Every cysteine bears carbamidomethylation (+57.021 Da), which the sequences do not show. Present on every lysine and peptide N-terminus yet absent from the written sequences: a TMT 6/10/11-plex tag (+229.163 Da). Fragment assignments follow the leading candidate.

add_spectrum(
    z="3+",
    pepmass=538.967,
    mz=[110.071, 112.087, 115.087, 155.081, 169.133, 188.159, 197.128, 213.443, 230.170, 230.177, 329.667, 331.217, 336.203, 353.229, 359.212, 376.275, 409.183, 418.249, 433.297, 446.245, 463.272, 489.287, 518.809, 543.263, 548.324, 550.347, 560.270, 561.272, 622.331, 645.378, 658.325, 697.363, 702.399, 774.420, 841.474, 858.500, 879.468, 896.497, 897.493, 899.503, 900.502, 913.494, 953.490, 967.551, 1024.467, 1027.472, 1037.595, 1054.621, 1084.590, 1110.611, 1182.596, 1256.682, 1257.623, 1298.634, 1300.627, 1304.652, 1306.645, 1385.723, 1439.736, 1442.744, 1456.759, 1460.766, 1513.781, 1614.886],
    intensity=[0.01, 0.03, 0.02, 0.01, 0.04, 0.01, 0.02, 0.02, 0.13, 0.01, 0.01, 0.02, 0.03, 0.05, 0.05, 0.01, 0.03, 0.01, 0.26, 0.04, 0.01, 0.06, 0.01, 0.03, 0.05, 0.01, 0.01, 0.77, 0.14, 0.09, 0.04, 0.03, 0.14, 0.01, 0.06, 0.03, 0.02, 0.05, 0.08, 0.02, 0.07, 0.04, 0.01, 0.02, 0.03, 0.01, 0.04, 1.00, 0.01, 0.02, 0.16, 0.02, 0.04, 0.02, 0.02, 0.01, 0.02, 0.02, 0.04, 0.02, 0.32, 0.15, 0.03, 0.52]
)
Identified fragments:
m/z 376.275: y1
m/z 433.297: y2
m/z 548.324: y3
m/z 645.378: y4
m/z 702.399: y5
m/z 858.500: y6
m/z 1054.621: y8
m/z 1256.682: y10
m/z 359.212: b1
m/z 446.245: b2
m/z 561.272: b3
m/z 658.325: b4
m/z 913.494: b6
m/z 1182.596: b9
m/z 841.474: y6-NH3
m/z 1037.595: y8-NH3
m/z 518.809: y8-H2O++
m/z 543.263: b3-H2O
m/z 953.490: b7-NH3
m/z 331.217: a1
m/z 418.249: a2
m/z 1614.886: p
m/z 155.081: GP internal
m/z 169.133: PV-CO internal
m/z 197.128: PV internal
m/z 353.229: PVR internal
m/z 622.331: PVRGPD internal
m/z 112.087: immonium R-NH3
m/z 230.170: tag ion
Sequence: ESDPVRGPDGK, probability 0.99
Mods: only the fixed ones
Theoretical neutral mass: 1613.8779 Da
Explained intensity: 75%
Bonds covered: 10 of 10
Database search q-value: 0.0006
Protein: Serine protease inhibitor Kazal-type 5 (SPINK5, Q9NQ38)
Position in protein: 791-801
Species: Homo sapiens
Observed mass: 1613.879 Da
Stretches of unproven order: none

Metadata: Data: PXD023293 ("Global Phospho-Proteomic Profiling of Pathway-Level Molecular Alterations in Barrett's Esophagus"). The biological source of the sample is Homo sapiens. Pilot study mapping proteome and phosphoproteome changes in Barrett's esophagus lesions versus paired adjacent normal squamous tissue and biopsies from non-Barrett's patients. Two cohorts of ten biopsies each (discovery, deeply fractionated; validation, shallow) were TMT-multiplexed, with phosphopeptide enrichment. Experimental condition: material: esophageal biopsy; multiplexed: Barrett's esophagus, paired adjacent normal and non-Barrett's control biopsies. Cleavage enzyme: trypsin. Source instrument: Q Exactive HF-X. Peaks come from MaxQuant's processed lists, in which most multiply charged fragments are given as 1+.